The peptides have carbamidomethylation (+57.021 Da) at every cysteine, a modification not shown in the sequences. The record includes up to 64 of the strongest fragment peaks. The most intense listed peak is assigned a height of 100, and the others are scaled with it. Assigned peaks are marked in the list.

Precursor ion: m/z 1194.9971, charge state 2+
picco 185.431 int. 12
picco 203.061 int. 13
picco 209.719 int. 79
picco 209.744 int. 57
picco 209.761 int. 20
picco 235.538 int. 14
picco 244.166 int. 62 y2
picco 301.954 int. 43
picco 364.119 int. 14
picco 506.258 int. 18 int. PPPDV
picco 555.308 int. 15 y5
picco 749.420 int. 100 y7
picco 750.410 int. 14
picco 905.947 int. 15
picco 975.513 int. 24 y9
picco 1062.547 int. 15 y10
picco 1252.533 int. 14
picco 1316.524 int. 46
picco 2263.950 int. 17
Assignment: TCDSDEETTCQSPEPPPDVPK
Probability: 0.90
Formula: C96H149N25O42S2; Bond coverage: 5 of 20; Measured neutral mass: 2387.980 Da

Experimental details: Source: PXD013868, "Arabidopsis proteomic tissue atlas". The sample analysed here came from Arabidopsis thaliana. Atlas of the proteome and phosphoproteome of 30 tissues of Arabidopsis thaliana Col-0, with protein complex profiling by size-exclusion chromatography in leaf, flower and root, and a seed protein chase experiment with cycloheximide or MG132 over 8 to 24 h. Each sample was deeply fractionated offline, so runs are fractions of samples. Experimental condition: strain: Columbia-0; genotype: wild type. Proteins were cut into peptides with trypsin. These are HCD spectra acquired on Q Exactive HF.